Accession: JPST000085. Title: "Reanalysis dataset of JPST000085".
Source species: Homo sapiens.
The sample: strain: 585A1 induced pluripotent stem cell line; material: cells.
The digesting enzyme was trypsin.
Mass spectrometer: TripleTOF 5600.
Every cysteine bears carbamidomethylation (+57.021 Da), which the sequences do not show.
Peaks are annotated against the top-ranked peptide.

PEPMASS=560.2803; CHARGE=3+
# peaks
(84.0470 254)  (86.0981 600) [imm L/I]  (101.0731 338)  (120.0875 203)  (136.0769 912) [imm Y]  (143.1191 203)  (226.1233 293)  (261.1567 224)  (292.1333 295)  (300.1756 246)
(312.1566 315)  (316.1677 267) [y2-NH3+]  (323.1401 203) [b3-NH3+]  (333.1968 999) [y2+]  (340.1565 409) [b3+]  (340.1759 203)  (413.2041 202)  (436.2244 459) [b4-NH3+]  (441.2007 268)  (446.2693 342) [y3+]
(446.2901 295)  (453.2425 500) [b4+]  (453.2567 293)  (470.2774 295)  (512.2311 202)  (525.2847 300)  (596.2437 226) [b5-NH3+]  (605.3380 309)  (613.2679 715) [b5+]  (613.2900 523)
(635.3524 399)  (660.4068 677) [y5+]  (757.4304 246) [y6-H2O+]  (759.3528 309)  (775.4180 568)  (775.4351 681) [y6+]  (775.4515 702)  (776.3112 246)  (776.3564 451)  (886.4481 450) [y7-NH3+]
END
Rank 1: NPQLCYQDTILWK, probability 99%
Modified residues: only the fixed ones
Molecular formula: C76H115N19O22S
Mass error: +0.4 ppm
Bond coverage: 7 of 12
From protein: Receptor tyrosine-protein kinase erbB-2 (ERBB2, P04626)
Location: 158-170